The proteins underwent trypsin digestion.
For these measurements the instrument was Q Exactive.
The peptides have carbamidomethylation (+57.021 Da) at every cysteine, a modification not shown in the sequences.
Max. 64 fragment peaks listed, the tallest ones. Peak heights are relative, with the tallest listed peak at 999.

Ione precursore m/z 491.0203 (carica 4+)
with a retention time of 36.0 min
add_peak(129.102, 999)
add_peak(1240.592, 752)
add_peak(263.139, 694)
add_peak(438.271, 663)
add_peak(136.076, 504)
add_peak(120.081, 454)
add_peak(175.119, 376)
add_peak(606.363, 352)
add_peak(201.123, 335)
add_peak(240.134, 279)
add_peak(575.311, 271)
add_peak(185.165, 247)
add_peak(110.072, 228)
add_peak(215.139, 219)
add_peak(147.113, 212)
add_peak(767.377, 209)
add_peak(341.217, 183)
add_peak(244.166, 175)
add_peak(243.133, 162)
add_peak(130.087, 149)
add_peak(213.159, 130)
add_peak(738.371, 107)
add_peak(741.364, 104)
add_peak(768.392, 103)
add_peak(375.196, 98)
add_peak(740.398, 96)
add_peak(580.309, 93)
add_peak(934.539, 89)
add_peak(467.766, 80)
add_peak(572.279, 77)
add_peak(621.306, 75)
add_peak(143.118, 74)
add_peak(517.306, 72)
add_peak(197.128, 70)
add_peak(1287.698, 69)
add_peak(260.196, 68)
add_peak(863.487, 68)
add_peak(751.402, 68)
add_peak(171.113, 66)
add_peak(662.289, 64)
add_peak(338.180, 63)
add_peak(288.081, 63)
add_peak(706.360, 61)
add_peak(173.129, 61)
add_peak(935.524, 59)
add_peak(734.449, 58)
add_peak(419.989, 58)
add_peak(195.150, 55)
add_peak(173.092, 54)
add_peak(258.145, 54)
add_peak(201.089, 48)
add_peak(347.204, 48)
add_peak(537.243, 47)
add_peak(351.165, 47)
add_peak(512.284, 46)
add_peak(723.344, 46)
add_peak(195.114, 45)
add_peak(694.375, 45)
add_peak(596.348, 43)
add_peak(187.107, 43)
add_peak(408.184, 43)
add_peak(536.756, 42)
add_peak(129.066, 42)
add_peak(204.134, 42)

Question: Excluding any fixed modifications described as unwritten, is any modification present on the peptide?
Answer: None.

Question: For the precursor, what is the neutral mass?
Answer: 1960.052 Da, calculated as (m/z − 1.00728) × 4.

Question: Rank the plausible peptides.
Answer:
1. EKGEEIEIVAEKPAPPPK (prob. 99%)

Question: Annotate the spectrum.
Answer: 147.113 (y1) | 244.166 (y2) | 341.217 (y3) | 171.113 (y3^2) | 438.271 (y4) | 606.363 (y6) | 734.449 (y7) | 863.487 (y8) | 934.539 (y9) | 467.766 (y9^2) | 517.306 (y10^2) | 258.145 (b2) | 129.102 (y1-H2O) | 130.087 (y1-NH3) | 240.134 (b2-H2O)